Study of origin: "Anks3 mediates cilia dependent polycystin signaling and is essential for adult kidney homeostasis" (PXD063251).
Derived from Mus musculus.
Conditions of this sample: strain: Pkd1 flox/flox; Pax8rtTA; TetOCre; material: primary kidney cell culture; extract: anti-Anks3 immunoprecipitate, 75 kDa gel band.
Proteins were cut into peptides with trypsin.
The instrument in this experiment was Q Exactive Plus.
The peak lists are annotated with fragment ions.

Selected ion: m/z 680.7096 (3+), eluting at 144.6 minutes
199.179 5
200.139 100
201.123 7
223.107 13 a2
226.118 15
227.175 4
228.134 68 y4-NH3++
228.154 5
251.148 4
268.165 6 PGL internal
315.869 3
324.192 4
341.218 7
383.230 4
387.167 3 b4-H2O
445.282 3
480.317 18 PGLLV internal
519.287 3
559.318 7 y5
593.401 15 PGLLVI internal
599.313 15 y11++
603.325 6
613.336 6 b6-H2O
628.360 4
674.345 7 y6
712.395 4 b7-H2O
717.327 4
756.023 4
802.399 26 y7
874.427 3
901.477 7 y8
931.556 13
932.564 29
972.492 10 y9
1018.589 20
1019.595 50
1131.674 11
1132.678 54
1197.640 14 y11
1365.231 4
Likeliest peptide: SYPGLLVIPQAVQDSSLPR (0.90)
Modified residues: none
Theoretical neutral mass: 2039.1051 Da
Explained intensity: 37%
Bonds covered: 6 of 18
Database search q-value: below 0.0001
Species: Mus musculus
Precursor neutral mass: 2039.107 Da
Looks chimeric with: NIISPTALFLAAK, 2+, precursor 679.91. Ions: b3 341.218, y9 931.556, y10 1018.589, y11 1131.674